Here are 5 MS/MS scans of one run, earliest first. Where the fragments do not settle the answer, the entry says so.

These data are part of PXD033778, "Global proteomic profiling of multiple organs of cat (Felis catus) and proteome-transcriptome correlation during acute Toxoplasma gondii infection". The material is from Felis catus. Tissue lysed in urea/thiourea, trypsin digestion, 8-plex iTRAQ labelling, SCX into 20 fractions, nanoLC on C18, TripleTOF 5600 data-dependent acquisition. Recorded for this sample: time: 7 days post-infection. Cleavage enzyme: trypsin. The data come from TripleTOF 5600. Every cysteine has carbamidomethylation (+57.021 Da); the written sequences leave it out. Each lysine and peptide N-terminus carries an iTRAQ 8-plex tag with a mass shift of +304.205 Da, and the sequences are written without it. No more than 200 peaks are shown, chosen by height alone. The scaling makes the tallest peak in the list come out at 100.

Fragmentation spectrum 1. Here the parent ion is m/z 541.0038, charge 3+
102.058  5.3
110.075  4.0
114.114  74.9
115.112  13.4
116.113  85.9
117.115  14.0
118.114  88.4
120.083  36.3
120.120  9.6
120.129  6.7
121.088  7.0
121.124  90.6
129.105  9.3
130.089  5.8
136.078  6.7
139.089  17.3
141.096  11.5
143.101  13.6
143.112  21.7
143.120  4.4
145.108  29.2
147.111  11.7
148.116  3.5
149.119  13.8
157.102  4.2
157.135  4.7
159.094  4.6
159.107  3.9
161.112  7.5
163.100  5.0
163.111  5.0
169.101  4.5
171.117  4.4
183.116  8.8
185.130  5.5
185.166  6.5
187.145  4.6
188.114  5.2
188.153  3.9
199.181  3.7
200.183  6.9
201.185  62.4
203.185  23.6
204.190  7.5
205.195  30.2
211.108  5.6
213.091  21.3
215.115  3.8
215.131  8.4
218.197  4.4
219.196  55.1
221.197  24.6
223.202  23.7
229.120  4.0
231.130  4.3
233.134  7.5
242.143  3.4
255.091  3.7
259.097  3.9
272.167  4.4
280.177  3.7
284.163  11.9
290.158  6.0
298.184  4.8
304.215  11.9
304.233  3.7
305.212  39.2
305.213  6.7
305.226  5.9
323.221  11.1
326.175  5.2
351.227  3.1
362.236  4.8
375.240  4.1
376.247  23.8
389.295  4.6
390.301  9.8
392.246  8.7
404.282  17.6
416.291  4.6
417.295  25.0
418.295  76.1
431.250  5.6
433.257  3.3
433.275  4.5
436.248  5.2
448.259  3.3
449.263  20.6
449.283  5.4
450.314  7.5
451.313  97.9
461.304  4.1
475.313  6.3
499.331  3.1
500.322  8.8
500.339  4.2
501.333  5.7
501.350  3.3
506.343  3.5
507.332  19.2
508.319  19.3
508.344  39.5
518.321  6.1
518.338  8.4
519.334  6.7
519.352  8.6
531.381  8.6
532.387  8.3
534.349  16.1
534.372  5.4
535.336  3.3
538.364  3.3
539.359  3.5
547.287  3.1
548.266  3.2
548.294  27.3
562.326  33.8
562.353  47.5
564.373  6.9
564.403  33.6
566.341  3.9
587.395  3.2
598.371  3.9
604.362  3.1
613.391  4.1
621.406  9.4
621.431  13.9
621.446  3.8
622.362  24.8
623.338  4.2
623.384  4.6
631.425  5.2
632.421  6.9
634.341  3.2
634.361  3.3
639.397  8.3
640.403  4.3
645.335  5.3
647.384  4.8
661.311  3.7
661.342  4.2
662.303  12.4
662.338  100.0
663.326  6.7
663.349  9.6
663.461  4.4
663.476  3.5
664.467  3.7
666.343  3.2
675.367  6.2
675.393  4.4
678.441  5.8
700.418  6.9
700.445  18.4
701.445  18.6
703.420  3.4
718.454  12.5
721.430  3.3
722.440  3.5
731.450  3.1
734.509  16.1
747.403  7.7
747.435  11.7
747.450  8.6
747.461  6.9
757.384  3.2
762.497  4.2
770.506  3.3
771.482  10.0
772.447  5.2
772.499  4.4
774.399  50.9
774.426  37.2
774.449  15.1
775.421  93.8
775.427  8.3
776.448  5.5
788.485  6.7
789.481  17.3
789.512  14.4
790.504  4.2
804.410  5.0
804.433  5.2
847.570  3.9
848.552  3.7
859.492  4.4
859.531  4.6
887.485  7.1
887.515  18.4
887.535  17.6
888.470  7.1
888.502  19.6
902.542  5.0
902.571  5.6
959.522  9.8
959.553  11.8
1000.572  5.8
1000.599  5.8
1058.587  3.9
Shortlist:
1. SGLPDLILGK - 95%
Formula: C60[13C]14H129N17[15N]2O20; Precursor mass error: -10.8 ppm; Organism: Felis catus
Fragment ions: 451.313: y1, 508.344: y2, 621.431: y3, 734.509: y4, 392.246: b1, 449.263: b2, 562.353: b3, 774.426: b5, 887.515: b6, 1000.599: b7, 431.250: b2-H2O, 534.349: a3, 535.336: p-NH3+++, 305.213: intact tag, 114.114: reporter ion, 115.112: reporter ion, 116.113: reporter ion, 117.115: reporter ion, 118.114: reporter ion, 120.120: reporter ion, 775.427: b5 13C

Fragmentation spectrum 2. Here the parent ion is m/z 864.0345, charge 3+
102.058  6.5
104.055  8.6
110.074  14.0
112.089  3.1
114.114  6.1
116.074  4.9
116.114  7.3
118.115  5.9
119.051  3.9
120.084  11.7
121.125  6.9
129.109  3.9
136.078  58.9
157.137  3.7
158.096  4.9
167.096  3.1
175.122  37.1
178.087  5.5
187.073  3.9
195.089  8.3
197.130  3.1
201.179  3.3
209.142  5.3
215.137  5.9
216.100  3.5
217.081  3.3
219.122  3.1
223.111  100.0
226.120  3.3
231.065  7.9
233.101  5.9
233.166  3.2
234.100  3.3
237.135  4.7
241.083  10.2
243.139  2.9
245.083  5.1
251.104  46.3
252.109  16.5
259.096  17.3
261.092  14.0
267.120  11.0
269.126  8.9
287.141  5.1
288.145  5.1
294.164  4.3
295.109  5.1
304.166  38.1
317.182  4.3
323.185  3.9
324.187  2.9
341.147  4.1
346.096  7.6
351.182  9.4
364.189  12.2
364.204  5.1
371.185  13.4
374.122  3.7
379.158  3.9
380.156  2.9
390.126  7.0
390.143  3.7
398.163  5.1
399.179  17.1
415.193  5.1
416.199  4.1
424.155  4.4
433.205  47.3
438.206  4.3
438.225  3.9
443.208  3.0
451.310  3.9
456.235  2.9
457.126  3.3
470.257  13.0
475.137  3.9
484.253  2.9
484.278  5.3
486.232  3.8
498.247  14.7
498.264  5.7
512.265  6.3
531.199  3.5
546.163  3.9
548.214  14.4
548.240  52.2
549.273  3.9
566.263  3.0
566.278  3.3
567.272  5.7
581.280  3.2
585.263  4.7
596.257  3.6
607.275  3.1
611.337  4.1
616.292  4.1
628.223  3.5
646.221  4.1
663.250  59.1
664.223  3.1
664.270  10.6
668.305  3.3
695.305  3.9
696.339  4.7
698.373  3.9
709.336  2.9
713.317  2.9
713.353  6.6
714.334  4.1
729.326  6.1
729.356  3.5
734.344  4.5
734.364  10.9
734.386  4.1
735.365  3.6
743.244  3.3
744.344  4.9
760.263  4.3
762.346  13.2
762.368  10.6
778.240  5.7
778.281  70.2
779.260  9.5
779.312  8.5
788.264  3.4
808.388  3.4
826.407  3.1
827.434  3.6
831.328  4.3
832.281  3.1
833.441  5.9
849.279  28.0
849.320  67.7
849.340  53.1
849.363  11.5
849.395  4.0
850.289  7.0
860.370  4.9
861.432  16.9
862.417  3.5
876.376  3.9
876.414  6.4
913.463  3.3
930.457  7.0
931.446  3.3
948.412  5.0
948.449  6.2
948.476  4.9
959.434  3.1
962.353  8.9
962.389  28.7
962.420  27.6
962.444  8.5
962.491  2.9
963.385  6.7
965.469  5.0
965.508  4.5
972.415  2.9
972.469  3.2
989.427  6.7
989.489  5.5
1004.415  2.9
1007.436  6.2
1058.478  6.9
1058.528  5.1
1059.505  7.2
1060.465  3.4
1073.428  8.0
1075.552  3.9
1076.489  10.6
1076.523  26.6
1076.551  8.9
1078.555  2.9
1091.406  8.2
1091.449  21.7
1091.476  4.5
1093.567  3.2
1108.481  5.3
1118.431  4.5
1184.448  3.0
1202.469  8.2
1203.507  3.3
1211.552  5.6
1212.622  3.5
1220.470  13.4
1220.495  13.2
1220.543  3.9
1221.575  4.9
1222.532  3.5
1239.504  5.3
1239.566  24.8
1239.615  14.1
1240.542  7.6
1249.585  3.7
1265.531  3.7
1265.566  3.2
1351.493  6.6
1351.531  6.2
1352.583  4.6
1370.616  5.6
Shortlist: not identified

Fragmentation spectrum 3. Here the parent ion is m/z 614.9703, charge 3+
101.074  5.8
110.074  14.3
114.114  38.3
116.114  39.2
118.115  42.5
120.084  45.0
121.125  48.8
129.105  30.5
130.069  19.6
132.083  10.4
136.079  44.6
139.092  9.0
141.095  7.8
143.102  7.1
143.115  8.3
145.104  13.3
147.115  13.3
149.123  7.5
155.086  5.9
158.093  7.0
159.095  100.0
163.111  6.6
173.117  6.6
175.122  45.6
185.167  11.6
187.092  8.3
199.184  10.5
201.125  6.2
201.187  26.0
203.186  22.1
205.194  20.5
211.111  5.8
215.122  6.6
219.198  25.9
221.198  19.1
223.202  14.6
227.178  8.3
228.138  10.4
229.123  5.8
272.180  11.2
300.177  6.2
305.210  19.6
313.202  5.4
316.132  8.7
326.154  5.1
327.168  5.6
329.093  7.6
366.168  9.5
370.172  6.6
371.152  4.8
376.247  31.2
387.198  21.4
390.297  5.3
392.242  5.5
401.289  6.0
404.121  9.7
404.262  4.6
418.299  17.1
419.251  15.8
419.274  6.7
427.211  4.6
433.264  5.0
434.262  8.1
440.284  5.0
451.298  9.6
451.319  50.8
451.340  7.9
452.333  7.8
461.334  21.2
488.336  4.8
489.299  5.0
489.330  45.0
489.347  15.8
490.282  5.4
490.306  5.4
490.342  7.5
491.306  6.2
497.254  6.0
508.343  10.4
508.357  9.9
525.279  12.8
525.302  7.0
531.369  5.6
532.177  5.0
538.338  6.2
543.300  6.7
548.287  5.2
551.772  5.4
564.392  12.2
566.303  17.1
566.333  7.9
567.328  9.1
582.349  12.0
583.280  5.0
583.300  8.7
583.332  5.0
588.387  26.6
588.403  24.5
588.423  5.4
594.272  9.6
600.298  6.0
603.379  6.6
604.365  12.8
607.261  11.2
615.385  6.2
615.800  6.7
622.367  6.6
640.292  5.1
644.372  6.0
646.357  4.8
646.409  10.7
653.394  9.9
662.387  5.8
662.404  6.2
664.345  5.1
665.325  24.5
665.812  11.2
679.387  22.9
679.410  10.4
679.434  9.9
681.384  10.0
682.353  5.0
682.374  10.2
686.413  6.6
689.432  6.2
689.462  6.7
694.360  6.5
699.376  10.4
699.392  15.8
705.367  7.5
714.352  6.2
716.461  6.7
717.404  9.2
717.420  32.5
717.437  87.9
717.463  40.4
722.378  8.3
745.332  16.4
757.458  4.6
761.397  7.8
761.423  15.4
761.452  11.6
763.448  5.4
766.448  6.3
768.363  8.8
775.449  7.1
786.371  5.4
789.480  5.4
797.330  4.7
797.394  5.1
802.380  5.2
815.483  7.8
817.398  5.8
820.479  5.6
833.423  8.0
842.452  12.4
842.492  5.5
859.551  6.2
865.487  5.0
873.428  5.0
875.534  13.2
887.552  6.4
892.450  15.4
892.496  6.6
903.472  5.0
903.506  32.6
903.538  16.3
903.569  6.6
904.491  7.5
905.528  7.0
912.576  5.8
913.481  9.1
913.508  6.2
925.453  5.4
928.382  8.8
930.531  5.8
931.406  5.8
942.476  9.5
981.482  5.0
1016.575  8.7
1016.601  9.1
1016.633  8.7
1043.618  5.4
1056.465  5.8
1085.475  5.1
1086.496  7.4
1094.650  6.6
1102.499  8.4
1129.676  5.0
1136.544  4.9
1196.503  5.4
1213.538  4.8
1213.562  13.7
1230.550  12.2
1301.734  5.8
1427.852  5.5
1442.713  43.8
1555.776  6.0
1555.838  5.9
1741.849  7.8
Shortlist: unassigned

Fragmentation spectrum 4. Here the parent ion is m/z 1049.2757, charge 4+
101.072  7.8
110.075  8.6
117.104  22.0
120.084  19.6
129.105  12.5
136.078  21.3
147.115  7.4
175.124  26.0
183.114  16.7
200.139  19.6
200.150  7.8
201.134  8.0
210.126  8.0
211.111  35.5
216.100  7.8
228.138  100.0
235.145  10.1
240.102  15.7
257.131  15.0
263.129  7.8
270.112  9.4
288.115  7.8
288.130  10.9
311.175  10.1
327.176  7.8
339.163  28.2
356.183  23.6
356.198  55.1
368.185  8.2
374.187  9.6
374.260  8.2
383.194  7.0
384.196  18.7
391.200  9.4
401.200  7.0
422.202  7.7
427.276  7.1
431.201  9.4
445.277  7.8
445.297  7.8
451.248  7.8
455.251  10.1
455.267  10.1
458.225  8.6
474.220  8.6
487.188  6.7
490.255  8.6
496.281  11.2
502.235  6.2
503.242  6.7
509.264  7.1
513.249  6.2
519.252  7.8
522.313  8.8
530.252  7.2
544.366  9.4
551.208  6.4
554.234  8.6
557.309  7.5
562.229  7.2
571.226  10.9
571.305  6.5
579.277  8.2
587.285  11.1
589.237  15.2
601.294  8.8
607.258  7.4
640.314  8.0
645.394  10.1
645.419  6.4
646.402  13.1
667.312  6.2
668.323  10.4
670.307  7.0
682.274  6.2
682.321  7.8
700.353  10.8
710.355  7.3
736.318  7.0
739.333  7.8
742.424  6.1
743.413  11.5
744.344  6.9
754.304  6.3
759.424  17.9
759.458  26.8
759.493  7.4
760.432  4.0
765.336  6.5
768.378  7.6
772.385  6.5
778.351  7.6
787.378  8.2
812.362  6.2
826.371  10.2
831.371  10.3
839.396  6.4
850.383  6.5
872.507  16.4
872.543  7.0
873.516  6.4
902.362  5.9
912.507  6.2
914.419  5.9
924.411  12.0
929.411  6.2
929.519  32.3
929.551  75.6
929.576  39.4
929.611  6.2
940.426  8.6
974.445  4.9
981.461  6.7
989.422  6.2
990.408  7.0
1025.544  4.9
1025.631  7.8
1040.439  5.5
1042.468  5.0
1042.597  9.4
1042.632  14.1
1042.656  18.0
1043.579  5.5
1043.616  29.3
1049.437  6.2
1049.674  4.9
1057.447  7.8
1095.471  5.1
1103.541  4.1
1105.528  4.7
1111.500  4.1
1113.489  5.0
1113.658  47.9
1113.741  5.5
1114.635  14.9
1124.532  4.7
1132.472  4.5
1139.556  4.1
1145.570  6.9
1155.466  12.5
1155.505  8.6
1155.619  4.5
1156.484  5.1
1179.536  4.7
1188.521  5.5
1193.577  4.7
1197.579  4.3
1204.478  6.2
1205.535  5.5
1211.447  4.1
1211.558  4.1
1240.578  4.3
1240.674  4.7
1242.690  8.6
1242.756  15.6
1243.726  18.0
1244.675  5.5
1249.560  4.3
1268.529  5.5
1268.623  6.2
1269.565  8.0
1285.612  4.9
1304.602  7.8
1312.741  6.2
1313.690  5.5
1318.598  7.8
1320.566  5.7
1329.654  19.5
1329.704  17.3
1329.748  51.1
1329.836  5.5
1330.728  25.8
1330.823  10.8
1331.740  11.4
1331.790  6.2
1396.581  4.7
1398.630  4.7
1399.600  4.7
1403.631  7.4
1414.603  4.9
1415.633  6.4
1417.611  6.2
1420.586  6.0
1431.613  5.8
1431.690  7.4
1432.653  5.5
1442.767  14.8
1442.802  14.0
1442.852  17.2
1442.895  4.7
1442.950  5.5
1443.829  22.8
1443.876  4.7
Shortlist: unidentified

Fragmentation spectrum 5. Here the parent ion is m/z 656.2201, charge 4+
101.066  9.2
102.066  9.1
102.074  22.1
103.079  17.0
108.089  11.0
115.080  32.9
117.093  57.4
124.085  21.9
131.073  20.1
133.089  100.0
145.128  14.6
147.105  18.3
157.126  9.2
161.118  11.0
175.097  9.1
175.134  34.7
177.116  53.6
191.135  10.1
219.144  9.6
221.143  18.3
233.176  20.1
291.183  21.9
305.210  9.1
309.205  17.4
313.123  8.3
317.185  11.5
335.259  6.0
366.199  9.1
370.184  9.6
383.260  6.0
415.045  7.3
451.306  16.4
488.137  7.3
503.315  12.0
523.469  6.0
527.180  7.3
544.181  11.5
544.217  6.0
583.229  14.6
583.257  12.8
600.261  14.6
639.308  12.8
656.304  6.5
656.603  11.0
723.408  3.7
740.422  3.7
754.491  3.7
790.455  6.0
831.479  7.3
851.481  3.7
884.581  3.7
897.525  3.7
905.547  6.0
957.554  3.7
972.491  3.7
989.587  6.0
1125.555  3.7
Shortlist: unassigned